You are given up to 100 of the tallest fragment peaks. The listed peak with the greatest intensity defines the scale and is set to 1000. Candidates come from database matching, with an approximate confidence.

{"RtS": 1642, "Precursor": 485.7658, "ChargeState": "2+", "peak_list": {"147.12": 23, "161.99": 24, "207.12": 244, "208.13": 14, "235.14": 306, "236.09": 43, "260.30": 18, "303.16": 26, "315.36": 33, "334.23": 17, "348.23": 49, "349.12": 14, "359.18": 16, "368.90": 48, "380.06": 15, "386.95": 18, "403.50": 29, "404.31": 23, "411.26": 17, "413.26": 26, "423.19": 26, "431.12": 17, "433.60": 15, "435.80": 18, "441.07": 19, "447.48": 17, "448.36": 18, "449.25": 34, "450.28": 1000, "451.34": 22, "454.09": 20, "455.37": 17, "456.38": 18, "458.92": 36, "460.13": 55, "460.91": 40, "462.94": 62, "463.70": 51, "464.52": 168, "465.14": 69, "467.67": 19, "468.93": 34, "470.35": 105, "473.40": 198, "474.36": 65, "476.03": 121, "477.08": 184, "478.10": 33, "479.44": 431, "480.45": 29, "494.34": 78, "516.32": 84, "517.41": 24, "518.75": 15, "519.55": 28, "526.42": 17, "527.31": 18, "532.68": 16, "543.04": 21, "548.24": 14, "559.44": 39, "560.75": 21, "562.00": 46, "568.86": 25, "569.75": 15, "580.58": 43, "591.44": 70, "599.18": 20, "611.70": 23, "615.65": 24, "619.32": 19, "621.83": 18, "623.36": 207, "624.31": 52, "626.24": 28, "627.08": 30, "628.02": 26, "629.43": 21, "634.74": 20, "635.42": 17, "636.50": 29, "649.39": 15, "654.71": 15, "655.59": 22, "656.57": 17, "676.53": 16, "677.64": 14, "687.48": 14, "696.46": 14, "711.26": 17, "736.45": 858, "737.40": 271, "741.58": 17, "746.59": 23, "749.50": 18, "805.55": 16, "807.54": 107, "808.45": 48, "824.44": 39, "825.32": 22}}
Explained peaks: 147.12 = y1 | 494.34 = y4 | 623.36 = y5 | 736.45 = y6 | 807.54 = y7 | 235.14 = b2 | 348.23 = b3 | 824.44 = b7 | 207.12 = a2 | 449.25 = a4 | 477.08 = prec-H2O²⁺ | 624.31 = y5 isotope | 737.40 = y6 isotope | 808.45 = y7 isotope | 825.32 = b7 isotope
Sequence: YALEAYIK - almost certain
Mods: none | Molecular formula: C47H71N9O13 | Calculated monoisotopic mass: 969.5171 Da | Bonds covered: 5 of 7 | Stretches of unproven order: A5-I7

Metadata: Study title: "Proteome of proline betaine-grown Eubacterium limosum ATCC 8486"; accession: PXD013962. Derived from Eubacterium limosum. Proteolytic enzyme: trypsin. Instrument for these spectra: Orbitrap Fusion. Fragments were measured at unit resolution, so match them within 0.5 m/z.